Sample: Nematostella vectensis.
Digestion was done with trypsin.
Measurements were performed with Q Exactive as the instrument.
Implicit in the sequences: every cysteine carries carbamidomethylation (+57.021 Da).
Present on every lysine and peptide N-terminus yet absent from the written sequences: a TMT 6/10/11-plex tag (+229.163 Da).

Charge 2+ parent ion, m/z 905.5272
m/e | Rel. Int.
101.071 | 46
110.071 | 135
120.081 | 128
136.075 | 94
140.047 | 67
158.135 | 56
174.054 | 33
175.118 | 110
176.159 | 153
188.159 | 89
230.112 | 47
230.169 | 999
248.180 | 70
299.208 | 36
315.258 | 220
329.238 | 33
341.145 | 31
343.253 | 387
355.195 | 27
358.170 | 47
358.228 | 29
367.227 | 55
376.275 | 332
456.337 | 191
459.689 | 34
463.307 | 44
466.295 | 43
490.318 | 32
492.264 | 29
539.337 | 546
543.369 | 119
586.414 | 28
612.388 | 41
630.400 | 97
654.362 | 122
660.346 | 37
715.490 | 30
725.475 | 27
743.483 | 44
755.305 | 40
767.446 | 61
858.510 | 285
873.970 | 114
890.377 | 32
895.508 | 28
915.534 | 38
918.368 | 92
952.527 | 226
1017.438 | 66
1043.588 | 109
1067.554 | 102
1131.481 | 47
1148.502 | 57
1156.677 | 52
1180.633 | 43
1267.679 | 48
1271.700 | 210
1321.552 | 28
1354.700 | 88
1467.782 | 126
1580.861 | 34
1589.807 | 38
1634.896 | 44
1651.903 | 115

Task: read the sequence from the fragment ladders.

At charge 2+, a precursor m/z of 905.5272 gives a neutral mass of 1809.040 Da.

Take water plus a proton (19.018) as the start and read the y series from the C-terminus:
y1 376.275: +357.257 = K(+229.16)
y2 539.337: +163.062 = Y
y3 654.362: +115.025 = D
y4 767.446: +113.084 = L/I
y5 895.508: +128.062 = Q
y6 952.527: +57.019 = G
y7 1067.554: +115.027 = D
y8 1180.633: +113.079 = L/I
y9 1267.679: +87.046 = S
y10 1354.700: +87.021 = S
y11 1467.782: +113.082 = L/I
Delta (MH+ - last y): 342.27 = L/I with the terminal +229.16

b ions read from the N-terminal end; the starting point is a proton (1.007):
b1 343.253: +342.246 = L/I with the terminal +229.16
b2 456.337: +113.084 = L/I
b3 543.369: +87.032 = S
b4 630.400: +87.031 = S
b5 743.483: +113.083 = L/I
b6 858.510: +115.027 = D
b7 915.534: +57.024 = G
b8 1043.588: +128.054 = Q
b9 1156.677: +113.089 = L/I
b10 1271.700: +115.023 = D
From the last b ion to the whole peptide (MH+ - H2O): 520.34 = a mass that would fit K(+229.16) + Y

The peptide that matches is ILSSLDGQIDYK, with a calculated mass of 1809.029 Da. Note that the steps do not separate L from I.

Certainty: probable, 90%
What each peak is: y1 = 376.275; y2 = 539.337; y3 = 654.362; y4 = 767.446; y5 = 895.508; y6 = 952.527; y7 = 1067.554; y8 = 1180.633; y9 = 1267.679; y10 = 1354.700; y11 = 1467.782; b1 = 343.253; b2 = 456.337; b3 = 543.369; b4 = 630.400; b5 = 743.483; b6 = 858.510; b7 = 915.534; b8 = 1043.588; b9 = 1156.677; b10 = 1271.700; b4-H2O = 612.388; b5-H2O = 725.475; a1 = 315.258; a5 = 715.490; immonium Q = 101.071; immonium Y = 136.075; tag ion = 230.169